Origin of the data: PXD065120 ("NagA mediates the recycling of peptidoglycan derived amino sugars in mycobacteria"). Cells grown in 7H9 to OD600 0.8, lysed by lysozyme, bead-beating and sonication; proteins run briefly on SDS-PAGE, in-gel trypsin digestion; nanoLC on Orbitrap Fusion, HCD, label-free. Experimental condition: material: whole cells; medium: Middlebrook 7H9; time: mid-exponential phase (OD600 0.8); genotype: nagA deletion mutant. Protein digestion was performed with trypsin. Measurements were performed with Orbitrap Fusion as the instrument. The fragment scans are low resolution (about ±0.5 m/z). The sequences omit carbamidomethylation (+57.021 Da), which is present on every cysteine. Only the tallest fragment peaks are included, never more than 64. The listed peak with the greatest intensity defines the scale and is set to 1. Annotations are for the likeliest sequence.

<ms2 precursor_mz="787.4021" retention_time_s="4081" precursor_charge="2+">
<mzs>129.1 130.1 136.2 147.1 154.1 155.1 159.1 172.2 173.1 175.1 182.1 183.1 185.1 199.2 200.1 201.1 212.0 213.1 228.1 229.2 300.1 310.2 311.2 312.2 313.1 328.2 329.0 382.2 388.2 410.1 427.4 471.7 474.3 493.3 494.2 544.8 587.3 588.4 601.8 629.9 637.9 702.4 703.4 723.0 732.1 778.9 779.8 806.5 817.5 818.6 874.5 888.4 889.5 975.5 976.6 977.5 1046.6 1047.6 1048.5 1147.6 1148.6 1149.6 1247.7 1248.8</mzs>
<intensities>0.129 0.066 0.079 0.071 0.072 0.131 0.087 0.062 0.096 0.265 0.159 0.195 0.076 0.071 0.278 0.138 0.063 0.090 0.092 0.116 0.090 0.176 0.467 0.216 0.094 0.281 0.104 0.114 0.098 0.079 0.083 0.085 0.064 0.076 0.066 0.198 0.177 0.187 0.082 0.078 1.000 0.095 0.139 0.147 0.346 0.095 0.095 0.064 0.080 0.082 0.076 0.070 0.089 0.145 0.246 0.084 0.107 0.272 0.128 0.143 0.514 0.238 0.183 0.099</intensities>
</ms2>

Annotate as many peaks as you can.
159.1 imm(W)
172.2 a2
175.1 y1
182.1 b2-H2O
183.1 b2-NH3
200.1 b2
300.1 a3
310.2 b3-H2O
311.2 b3-NH3
328.2 b3
410.1 b4-NH3
427.4 b4
474.3 y3
587.3 y4
702.4 y5
817.5 y6
888.4 y7
975.5 y8
1046.6 y9
1147.6 y10

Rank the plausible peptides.
QAQVTASADDLWIR, near certain, 99%

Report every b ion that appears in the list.
b2, b3 and b4.